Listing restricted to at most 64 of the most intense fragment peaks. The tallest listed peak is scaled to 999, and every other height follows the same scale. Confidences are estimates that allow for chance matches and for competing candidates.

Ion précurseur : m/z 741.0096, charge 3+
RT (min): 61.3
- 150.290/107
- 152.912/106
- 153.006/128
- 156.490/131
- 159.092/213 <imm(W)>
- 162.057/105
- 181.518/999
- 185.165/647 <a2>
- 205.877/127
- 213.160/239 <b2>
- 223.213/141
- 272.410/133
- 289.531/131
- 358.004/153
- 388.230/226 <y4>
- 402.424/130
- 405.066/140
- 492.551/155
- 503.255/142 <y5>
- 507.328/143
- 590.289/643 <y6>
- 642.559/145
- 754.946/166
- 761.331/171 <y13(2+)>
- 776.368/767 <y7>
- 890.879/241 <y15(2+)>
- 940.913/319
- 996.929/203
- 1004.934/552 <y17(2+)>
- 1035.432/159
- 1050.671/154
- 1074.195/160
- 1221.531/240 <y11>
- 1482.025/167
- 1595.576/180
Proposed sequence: LVEVMQHYGDC[+57.0215]LWSDVGGR, probable
Calculated mass: 2220.0092 Da
Precursor mass error: -1.0 ppm
Matched intensity: 48%
Cleavages seen: 8 of 18
From protein: SUI1 domain-containing protein (CHLRE_06g303650v5, A0A2K3DRC6)
Position in protein: 173-191
Protein's organism: Chlamydomonas reinhardtii
Stretches of unproven order: L1-V2, E3-V4, M5-Q6, H7-Y8, G9-L12, V16-R19

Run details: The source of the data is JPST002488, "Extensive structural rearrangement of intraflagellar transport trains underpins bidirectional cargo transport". The sample material stems from Chlamydomonas reinhardtii. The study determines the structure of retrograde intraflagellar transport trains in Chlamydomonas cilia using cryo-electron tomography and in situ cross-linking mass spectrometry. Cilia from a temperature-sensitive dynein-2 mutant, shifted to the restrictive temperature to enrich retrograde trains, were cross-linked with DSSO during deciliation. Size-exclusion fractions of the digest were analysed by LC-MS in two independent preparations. Conditions of this sample: strain: CC-4422 (dhc1b-3, mt+); genotype: dhc1b-3 temperature-sensitive dynein-2 heavy chain mutant; material: cilia; treatment: 34 °C for 10 hours, in situ DSSO cross-linking; medium: Tris-acetate-phosphate (TAP); extract: DSSO cross-linked peptides, size exclusion chromatography fraction; fraction: SEC C4. Enzyme used for proteolysis: trypsin. Spectrometer: Orbitrap Eclipse.